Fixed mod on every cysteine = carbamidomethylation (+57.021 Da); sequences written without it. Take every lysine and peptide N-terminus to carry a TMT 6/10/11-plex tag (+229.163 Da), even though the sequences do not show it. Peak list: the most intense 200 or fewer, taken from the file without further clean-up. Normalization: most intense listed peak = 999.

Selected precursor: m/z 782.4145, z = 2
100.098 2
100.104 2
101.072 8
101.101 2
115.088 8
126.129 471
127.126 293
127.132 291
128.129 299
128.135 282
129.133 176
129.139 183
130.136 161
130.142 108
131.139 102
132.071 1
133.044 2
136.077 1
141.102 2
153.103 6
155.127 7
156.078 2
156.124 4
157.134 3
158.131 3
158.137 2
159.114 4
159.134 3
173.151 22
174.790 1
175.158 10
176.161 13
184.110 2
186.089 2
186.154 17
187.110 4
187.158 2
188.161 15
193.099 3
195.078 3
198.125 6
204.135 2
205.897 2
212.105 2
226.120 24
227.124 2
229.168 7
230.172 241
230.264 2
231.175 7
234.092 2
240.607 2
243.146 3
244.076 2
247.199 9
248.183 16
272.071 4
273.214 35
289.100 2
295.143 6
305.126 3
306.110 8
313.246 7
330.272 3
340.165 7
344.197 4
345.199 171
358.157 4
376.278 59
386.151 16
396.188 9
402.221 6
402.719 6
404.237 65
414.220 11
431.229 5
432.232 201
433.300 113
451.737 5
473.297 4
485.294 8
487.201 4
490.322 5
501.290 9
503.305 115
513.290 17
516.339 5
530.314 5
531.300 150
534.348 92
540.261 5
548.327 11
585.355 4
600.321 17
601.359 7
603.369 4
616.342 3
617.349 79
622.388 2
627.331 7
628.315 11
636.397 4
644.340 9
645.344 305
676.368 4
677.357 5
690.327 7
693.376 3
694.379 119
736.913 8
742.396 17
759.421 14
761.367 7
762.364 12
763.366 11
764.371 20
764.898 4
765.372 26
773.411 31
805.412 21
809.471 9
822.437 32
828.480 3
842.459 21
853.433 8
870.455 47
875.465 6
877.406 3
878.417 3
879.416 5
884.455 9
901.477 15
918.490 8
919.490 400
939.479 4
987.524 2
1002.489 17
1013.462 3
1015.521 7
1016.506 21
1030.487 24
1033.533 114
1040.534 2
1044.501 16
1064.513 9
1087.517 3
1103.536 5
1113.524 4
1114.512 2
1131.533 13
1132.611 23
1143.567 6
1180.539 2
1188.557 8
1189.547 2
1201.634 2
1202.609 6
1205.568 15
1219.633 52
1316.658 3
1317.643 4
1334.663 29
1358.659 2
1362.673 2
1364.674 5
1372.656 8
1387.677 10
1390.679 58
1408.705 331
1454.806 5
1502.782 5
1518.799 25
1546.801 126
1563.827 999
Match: DSVNPQCTGK, 0.99
Formula: C59[13C]8H112N16[15N]2O22S; Matched intensity: 84%; Cleavages seen: 9 of 9; Neutral mass: 1562.814 Da
Explained peaks: 101.072 -> Imm-Q, 126.129 -> tag reporter, 127.126 -> tag reporter, 127.132 -> tag reporter, 128.129 -> tag reporter, 128.135 -> tag reporter, 129.133 -> tag reporter, 129.139 -> tag reporter, 130.136 -> tag reporter, 130.142 -> tag reporter, 131.139 -> tag reporter, 133.044 -> Imm-C(cam), 159.114 -> int. SV-CO, 184.110 -> int. NP-CO, 187.110 -> int. SV, 198.125 -> int. PQ-CO, 212.105 -> int. NP, 226.120 -> int. PQ, 227.124 -> int. PQ 13C, 230.172 -> tag ion, 231.175 -> tag ion 13C, 289.100 -> int. QC, 340.165 -> int. NPQ, 345.199 -> b1, 376.278 -> y1, 386.151 -> int. PQC, 402.719 -> y5-H2O 2+, 404.237 -> a2, 414.220 -> b2-H2O, 432.232 -> b2, 433.300 -> y2, 451.737 -> y6-NH3 2+, 487.201 -> int. PQCT, 503.305 -> a3, 513.290 -> b3-H2O, 516.339 -> y3-H2O, 531.300 -> b3, 534.348 -> y3, 617.349 -> a4, 627.331 -> b4-H2O, 628.315 -> b4-NH3, 645.344 -> b4, 676.368 -> y4-H2O, 677.357 -> y4-NH3, 694.379 -> y4, 742.396 -> b5, 773.411 -> prec-H2O 2+, 805.412 -> y5-NH3, 822.437 -> y5, 842.459 -> a6, 853.433 -> b6-NH3, 870.455 -> b6, 901.477 -> y6-H2O, 919.490 -> y6, 1002.489 -> a7, 1013.462 -> b7-NH3, 1015.521 -> y7-H2O, 1016.506 -> y7-NH3, 1030.487 -> b7, 1033.533 -> y7, 1103.536 -> a8, 1113.524 -> b8-H2O, 1114.512 -> b8-NH3, 1131.533 -> b8, 1132.611 -> y8, 1188.557 -> b9, 1201.634 -> y9-H2O, 1202.609 -> y9-NH3, 1219.633 -> y9, 1563.827 -> prec

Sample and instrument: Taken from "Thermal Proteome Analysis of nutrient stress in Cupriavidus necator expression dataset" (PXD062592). Sampled organism(s): Cupriavidus necator H16. Conditions of this sample: strain: H16; material: cells. enzyme=trypsin. Instrument: Q Exactive. Fragment peaks have been charge-reduced to 1+ wherever their charge could be determined.